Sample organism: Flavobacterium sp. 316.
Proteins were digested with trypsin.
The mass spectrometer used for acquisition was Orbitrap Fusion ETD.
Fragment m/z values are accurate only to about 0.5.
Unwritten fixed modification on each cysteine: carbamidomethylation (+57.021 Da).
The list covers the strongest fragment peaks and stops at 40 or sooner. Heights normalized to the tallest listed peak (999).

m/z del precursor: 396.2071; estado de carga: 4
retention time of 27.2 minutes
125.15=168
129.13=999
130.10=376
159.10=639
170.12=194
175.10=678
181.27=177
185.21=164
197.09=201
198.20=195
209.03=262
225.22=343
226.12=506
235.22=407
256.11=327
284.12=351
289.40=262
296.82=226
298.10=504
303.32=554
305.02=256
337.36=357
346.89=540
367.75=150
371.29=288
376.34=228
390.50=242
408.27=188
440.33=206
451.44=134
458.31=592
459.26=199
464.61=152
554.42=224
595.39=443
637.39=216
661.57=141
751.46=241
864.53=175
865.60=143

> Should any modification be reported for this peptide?
Yes. Modification entry: oxidation on M8.

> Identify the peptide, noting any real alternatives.
1. QNKPWLNM(+15.99)NHKR (firm)

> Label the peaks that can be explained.
175.10 [y1] | 159.10 [W immonium] | 303.32 [y2] | 225.22 [b2-18] | 371.29 [b3] | 554.42 [y4] | 637.39 [b5-17] | 440.33 [y3] | 408.27 [y6^2]

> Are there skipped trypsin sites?
1 found, after K11.

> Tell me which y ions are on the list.
y1, y2, y3, y4 and y6.